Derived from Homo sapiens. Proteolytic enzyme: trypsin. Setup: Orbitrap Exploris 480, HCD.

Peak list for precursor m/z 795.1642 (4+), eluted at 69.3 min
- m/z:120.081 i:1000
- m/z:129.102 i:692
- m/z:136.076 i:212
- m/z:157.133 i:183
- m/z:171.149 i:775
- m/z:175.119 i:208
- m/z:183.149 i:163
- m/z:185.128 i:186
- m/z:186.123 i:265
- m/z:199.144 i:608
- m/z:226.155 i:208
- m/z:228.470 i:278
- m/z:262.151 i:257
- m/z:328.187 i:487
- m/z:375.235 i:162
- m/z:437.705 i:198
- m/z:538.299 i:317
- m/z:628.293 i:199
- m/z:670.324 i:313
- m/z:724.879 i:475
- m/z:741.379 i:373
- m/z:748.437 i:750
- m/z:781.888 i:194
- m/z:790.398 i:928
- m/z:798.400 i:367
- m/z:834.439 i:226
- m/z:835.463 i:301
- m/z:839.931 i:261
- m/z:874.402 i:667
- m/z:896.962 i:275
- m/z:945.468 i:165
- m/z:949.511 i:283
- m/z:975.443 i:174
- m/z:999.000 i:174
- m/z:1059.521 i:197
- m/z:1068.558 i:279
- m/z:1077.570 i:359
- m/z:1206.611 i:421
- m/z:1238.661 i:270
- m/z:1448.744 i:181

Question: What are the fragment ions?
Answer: {"120.081": "Imm-F", "790.398": "y14^2+", "171.149": "a2", "748.437": "y6", "199.144": "b2", "328.187": "b3", "724.879": "y13^2+", "1206.611": "y10", "741.379": "b14-18^2+", "1077.570": "y9", "538.299": "y4", "835.463": "y7", "949.511": "y8", "1068.558": "b10", "896.962": "y16^2+", "1238.661": "b12", "186.123": "internal GK", "839.931": "y15^2+", "262.151": "y2", "136.076": "Imm-Y", "175.119": "y1", "226.155": "internal PK", "628.293": "internal PKTDEG", "781.888": "y14-17^2+", "1448.744": "y13", "999.000": "y18^2+", "375.235": "y3"}

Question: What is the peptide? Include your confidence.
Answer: VVELPKTDEGLGFNVMGGKEQNSPIYISR (99%)

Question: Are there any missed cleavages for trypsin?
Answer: Missed cleavage count: 2; located after K6 and K19.

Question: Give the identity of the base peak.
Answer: The signal at m/z 120.081 corresponds to Imm-F, namely the immonium ion of phenylalanine.